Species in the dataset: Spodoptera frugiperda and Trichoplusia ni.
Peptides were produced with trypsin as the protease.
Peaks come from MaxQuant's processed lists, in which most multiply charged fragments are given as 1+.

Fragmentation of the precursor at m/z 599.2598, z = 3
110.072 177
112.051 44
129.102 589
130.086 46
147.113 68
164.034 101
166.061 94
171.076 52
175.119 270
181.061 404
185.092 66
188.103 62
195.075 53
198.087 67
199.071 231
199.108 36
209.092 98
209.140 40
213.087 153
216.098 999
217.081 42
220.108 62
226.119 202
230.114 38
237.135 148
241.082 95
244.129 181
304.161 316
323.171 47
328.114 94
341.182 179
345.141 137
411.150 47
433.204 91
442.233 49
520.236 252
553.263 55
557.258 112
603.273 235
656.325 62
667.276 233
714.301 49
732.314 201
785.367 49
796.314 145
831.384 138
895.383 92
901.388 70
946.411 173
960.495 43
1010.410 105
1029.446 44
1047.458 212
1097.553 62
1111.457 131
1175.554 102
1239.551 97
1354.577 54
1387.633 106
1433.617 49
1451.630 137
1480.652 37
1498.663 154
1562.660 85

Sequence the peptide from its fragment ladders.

With a charge of 3+, the precursor at m/z 599.2598 amounts to 1794.758 Da as a neutral molecule.

y ladder (C-terminus first), start = water + proton (19.018):
y1 175.119: +156.101 = R
y2 304.161: +129.042 = E
y3 433.204: +129.043 = E
y4 520.236: +87.032 = S
y5 667.276: +147.040 = M(+15.99)
y6 796.314: +129.038 = E
y7 895.383: +99.069 = V
y8 1010.410: +115.027 = D
y9 1111.457: +101.047 = T
y10 1239.551: +128.094 = K
y11 1354.577: +115.026 = D
y12 1451.630: +97.053 = P
From the final y ion to the whole peptide (MH+): 344.13 = a gap of unknown composition

Reading from the N-terminal end, the b series starts at a proton (1.007):
b2 216.098: +215.091 = a gap consistent with N + T, or Q + S
b3 345.141: +129.043 = E
b(n) 901.388: +556.247 = a gap of unknown composition

These steps get as far as <215.091>EPDKTDVEM(ox)SEER, leaving the gaps open.

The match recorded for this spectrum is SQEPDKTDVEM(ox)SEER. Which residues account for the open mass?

215.091: SQ, 215.091 by calculation
Total: 1794.758 Da calculated, 1794.758 Da from the precursor.

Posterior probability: 0.99
Peaks accounted for: y1 (175.119), internal PD-CO (185.092), a2 (188.103), b2-H2O (198.087), b2-NH3 (199.071), internal PD (213.087), b2 (216.098), internal TD (217.081), internal DK (244.129), y2 (304.161), b3-NH3 (328.114), internal PDK (341.182), b3 (345.141), y3 (433.204), y4 (520.236), internal PDKTD (557.258), y5-CH4SO (603.273), internal PDKTDV (656.325), y5 (667.276), y6-CH4SO (732.314), y6 (796.314), y7-CH4SO (831.384), y7 (895.383), b8 (901.388), y8-CH4SO (946.411), y8 (1010.410), y9-CH4SO (1047.458), y9 (1111.457), y10-CH4SO (1175.554), y10 (1239.551), y11 (1354.577), y12-CH4SO (1387.633), y12-H2O (1433.617), y12 (1451.630), y13-H2O (1562.660)